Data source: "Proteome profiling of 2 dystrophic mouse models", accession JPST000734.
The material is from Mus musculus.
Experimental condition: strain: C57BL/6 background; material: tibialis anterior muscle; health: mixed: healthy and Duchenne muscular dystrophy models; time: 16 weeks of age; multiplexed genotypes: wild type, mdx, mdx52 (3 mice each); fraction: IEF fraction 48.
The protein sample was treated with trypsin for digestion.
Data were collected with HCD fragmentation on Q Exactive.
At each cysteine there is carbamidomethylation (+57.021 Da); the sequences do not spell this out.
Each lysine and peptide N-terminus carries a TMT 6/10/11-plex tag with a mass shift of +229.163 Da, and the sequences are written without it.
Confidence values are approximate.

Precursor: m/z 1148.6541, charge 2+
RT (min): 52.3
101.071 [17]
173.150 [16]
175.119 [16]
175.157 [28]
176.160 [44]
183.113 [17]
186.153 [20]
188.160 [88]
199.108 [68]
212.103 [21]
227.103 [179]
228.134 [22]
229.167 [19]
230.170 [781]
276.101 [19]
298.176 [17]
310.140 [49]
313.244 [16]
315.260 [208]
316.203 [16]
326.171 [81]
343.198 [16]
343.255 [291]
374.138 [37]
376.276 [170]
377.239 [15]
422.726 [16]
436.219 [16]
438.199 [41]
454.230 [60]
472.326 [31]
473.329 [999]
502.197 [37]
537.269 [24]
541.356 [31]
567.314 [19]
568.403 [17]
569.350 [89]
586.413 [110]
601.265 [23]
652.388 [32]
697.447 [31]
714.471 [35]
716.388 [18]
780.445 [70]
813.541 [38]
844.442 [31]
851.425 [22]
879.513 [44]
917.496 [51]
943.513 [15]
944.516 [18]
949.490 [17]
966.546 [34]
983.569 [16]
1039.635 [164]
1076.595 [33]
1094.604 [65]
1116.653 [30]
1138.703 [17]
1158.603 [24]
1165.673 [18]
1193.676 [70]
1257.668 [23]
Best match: LPEM(ox)QVSQVPEVQLPK [secure]
Formula: C97[13C]8H176N22[15N]2O30S | Precursor error: +1.0 ppm | Intensity explained: 86% | Protein's organism: Mus musculus
Peak labels: 473.33 (y2) | 230.17 (cleaved tag) | 343.26 (b1) | 315.26 (a1) | 227.10 (int(PE)) | 376.28 (y1) | 1039.64 (y7) | 586.41 (y3) | 569.35 (b3) | 326.17 (int(VPE)) | 780.45 (b5-CH4SO) | 1193.68 (b9-CH4SO) | 199.11 (int(PE-CO)) | 1094.60 (b8-CH4SO) | 454.23 (int(QVPE)) | 879.51 (b6-CH4SO) | 813.54 (y5) | 502.20 (int(PEM(ox)Q)) | 374.14 (int(PEM(ox))) | 714.47 (y4) | 966.55 (b7-CH4SO) | 652.39 (b4-CH4SO) | 541.36 (a3) | 697.45 (y4-NH3) | 844.44 (b5) | 1116.65 (p-CH4SO^2) | 1158.60 (b8) | 601.27 (int(PEM(ox)QV)) | 1257.67 (b9) | 228.13 (int(QV)) | 276.10 (int(M(ox)Q)) | 567.31 (int(PEVQL)) | 944.52 (b6 isotope) | 716.39 (b4) | 1138.70 (y8) | 568.40 (y3-H2O) | 101.07 (immonium Q) | 943.51 (b6)